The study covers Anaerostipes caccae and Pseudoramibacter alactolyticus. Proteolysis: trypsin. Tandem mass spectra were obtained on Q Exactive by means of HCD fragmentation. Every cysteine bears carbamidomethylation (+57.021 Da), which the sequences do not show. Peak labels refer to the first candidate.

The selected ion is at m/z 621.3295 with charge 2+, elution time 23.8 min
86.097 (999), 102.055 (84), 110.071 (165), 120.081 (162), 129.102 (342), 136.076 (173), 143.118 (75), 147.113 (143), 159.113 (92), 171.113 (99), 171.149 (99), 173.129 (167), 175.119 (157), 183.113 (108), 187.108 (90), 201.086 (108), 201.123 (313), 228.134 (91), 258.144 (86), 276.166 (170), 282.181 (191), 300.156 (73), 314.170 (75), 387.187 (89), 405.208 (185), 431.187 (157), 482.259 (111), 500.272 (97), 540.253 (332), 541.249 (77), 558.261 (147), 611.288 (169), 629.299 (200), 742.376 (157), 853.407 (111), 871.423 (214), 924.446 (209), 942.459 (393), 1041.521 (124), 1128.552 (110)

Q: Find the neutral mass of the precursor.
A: 1240.644 Da, calculated as (m/z − 1.00728) × 2.

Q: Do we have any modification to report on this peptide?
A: Yes. Modification entry: oxidation on H8.

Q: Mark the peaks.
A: [(175.119, "y1"), (276.166, "y2"), (405.208, "y3"), (558.261, "y4"), (629.299, "y5"), (742.376, "y6"), (871.423, "y7"), (942.459, "y8"), (1041.521, "y9"), (1128.552, "y10"), (201.123, "b2"), (500.272, "b5"), (540.253, "y4-H2O"), (611.288, "y5-H2O"), (853.407, "y7-H2O"), (924.446, "y8-H2O"), (183.113, "b2-H2O"), (282.181, "b3-H2O"), (482.259, "b5-H2O"), (173.129, "a2"), (143.118, "internal VA-CO"), (159.113, "internal SV-CO"), (171.113, "internal VA"), (187.108, "internal SV"), (201.086, "internal AE"), (258.144, "internal SVA"), (300.156, "internal VAE"), (314.170, "internal AEL"), (387.187, "internal SVAE"), (86.097, "immonium L/I"), (102.055, "immonium E"), (110.071, "immonium H")]

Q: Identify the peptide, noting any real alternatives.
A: ISVAELAH[+15.9949]ETR - high

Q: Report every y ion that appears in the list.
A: y1, y2, y3, y4, y5, y6, y7, y8, y9 and y10.